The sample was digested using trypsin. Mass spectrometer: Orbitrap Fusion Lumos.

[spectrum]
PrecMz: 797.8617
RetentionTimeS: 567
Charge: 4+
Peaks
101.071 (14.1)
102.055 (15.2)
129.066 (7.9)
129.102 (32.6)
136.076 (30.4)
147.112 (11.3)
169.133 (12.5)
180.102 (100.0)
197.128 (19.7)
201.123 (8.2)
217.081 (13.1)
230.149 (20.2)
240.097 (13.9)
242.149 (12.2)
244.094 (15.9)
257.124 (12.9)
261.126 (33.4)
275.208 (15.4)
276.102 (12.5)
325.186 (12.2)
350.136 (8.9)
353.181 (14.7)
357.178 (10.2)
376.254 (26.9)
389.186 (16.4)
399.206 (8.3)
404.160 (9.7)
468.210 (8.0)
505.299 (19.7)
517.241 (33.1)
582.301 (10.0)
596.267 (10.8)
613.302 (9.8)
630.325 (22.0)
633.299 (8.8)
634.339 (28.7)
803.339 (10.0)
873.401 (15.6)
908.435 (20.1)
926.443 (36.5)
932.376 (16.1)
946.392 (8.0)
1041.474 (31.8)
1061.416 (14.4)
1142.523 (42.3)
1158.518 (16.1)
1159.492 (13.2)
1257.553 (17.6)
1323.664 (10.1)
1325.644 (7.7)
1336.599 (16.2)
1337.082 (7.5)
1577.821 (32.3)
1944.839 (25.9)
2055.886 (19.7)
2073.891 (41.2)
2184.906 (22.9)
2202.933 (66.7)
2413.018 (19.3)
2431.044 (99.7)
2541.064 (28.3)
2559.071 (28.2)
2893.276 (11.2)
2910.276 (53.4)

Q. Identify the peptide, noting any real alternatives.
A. LM(ox)QQLQDLEEC(cam)REELDTDEYEETKK
Reliability: 0.99
Could also be: nothing close

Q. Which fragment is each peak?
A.
101.071 imm(Q)
102.055 imm(E)
129.102 y1-H2O
136.076 imm(Y)
147.112 y1
197.128 b2-CH4SO
217.081 internal DT
230.149 internal TK
242.149 internal QL
244.094 internal QD
257.124 internal QQ
261.126 b2
275.208 y2
276.102 internal M(ox)Q
325.186 b3-CH4SO
357.178 internal LQD
376.254 y3
389.186 b3
399.206 y6++
404.160 internal M(ox)QQ
505.299 y4
517.241 b4
613.302 b5-NH3
630.325 b5
634.339 y5
873.401 b7
908.435 y7-H2O
926.443 y7
1041.474 y8
1142.523 y9
1158.518 y18++
1257.553 y10
1336.599 y21++
1944.839 y15
2055.886 y16-H2O
2073.891 y16
2184.906 y17-H2O
2202.933 y17
2413.018 y19-H2O
2431.044 y19
2541.064 y20-H2O
2559.071 y20
2910.276 y23-H2O

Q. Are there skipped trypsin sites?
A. 2 left uncut: after R12 and K24.

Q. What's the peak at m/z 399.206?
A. m/z 399.206 represents y6++, namely the last 6 residues (YEETKK), charge 2+.